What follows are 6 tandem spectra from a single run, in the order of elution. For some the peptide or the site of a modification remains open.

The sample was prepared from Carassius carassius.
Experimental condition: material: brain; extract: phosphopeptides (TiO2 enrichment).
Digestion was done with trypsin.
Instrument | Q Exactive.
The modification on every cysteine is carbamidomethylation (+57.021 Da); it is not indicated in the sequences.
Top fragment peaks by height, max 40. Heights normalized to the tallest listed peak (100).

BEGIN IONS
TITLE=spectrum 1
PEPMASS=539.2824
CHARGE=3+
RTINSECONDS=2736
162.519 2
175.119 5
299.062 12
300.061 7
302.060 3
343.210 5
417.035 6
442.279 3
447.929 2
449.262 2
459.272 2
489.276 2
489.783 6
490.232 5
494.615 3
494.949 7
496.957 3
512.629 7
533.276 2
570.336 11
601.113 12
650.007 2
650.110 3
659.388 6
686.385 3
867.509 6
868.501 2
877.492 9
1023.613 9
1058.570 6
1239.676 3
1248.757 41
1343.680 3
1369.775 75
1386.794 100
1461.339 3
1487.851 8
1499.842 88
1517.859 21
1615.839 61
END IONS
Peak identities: y1 at 175.119, y3 at 343.210, y4 at 442.279, y6 at 570.336, y9 at 867.509, y10 at 1023.613, y12 at 1248.757, y13-H3PO4²⁺ at 659.388, precursor-H2O³⁺ at 533.276, precursor at 1615.839
Candidate peptides: {"(+42.01)-ASS(+79.97)PKRPSLGAVAPR": "95%"}
PTMs: acetylation on the N-terminus and phosphorylation on S3
Protein: Caltractin (LOC113113574, A0A6P6QQH7)
Residues: 2-16
Observed mass: 1614.825 Da

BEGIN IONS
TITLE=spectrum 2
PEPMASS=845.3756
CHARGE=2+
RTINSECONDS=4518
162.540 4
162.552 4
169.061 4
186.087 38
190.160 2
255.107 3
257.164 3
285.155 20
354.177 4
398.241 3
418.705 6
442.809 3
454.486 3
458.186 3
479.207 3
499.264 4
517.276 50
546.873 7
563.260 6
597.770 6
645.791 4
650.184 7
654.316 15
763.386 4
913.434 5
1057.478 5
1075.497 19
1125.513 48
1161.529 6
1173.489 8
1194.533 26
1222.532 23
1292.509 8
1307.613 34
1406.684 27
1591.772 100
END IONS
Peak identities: y4 at 517.276, y7 at 913.434, y9 at 1125.513, y9²⁺ at 563.260, y10 at 1292.509, b2 at 186.087, b3 at 285.155, b4 at 398.241, y4-H2O at 499.264, y10-H3PO4 at 1194.533, y10-H3PO4²⁺ at 597.770, y11-H3PO4 at 1307.613, y11-H3PO4²⁺ at 654.316, y12-H3PO4 at 1406.684, b2-NH3 at 169.061, b10-H3PO4 at 1075.497, a3 at 257.164
Candidate peptides: {"GQVIS(+79.97)PDQMHPSWK": "90%"}
PTMs: phosphorylation on S5
Protein: Protein FAM91A1-like (LOC113091838, A0A6P6NWY8)
Residues: 299-312
Observed mass: 1688.737 Da

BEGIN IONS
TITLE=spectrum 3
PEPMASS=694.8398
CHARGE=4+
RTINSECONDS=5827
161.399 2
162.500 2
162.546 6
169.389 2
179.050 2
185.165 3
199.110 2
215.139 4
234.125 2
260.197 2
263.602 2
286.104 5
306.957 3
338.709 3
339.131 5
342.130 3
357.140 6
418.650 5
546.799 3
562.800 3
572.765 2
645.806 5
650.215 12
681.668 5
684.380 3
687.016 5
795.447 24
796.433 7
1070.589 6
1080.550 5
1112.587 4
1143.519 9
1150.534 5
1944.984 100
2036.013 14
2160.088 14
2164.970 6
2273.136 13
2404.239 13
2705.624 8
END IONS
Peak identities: y7 at 795.447, y9 at 1070.589, y16 at 1944.984, y17³⁺ at 687.016, y18 at 2160.088, y18²⁺ at 1080.550, y19 at 2273.136, b3-H2O at 286.104, b4-H2O at 357.140, b20-NH3²⁺ at 1143.519, int(IT) at 215.139, int(PED) at 342.130
Candidate peptides: {"ESSAEITNPEDYKEIFQPHSVISR": "90%"}
PTMs: none
Protein: Katanin p80 WD40 repeat-containing subunit B1 (LOC113051372, A0A6P6KGT6)
Residues: 376-399
Observed mass: 2775.330 Da

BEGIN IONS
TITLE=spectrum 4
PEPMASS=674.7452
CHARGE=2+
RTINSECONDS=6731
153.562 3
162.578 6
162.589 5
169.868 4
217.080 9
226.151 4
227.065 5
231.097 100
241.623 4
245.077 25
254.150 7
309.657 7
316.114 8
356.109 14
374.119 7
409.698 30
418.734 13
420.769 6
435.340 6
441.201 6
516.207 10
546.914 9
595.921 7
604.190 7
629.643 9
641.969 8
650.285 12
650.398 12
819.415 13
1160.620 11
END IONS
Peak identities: y2 at 231.097, b2 at 245.077, b3 at 374.119, b2-H2O at 227.065, b3-H2O at 356.109, a2 at 217.080
Candidate peptides: {"EDELSETS(+79.97)FPD": "50%", "EDELSET(+79.97)SFPD": "20%", "EDELS(+79.97)ETSFPD": "20%"}
Protein: Claudin (LOC113110857, A0A6P6QBU8)
Residues: 207-217
Observed mass: 1347.476 Da

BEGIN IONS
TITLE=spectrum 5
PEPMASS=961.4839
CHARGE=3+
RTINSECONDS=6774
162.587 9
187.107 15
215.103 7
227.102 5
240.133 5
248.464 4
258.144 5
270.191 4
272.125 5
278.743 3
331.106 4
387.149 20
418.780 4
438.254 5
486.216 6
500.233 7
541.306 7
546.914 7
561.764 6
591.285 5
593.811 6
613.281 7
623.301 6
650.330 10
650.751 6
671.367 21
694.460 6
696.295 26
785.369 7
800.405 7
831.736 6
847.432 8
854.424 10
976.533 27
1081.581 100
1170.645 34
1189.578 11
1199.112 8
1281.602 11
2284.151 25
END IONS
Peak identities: y6 at 671.367, y7 at 800.405, y10 at 1081.581, y10²⁺ at 541.306, y15²⁺ at 847.432, y20 at 2284.151, y21²⁺ at 1199.112, b2 at 215.103, b3 at 272.125, b4 at 387.149, b5 at 486.216, b8 at 785.369, b11 at 1189.578, y2-NH3 at 258.144, a2 at 187.107, int(EP) at 227.102, int(PEEEK) at 613.281
Candidate peptides: {"DVGDVLDAFKEPEEEKPALEPEVAQK": "90%"}
PTMs: none
Protein: Eukaryotic translation initiation factor 4 gamma 1-like isoform X1 (LOC113115422, A0A6P6QZJ3)
Residues: 581-606
Observed mass: 2881.430 Da

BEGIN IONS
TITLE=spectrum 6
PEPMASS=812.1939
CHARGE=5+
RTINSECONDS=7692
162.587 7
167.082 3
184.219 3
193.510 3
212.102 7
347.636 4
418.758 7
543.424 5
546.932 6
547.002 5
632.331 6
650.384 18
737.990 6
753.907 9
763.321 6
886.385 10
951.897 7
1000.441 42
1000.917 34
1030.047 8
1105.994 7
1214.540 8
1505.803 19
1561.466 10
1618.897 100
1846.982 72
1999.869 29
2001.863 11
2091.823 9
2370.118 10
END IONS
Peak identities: y14²⁺ at 886.385, y15²⁺ at 951.897, y16 at 1999.869, y16²⁺ at 1000.441, y18²⁺ at 1105.994, b14 at 1505.803, b15 at 1618.897, b17 at 1846.982, int(NP) at 212.102
Candidate peptides: {"SAKPFINPITGHIELPMPNPMEEMTEEQKEYEAQK": "60%"}
Observed mass: 4055.933 Da